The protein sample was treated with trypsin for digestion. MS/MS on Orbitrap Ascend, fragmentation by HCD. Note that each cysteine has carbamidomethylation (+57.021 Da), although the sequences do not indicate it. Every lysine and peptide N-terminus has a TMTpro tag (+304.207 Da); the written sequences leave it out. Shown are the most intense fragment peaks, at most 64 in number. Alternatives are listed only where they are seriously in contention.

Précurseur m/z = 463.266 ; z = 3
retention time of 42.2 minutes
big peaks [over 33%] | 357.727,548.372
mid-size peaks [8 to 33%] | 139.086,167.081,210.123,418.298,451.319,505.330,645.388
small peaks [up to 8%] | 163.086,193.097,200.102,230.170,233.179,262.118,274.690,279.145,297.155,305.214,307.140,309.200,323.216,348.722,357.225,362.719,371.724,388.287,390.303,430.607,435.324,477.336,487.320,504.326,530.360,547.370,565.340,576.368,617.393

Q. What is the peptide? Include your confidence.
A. LSAS[Phospho]PPK 99%

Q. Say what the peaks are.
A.
* 274.690 = y2 2+
* 305.214 = tag ion
* 323.216 = y3 2+
* 357.727 = y4-H3PO4 2+
* 390.303 = a1
* 418.298 = b1
* 430.607 = p-H3PO4 3+
* 451.319 = y1
* 477.336 = a2
* 487.320 = b2-H2O
* 505.330 = b2
* 530.360 = y2-H2O
* 548.372 = y2
* 576.368 = b3
* 645.388 = b4-H3PO4

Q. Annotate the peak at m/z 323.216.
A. m/z 323.216 is due to y3 2+, that is, the last 3 residues (PPK), charge 2+.

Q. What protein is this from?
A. Ubiquitin carboxyl-terminal hydrolase 33 (USP33, Q8TEY7), residues 436 to 442.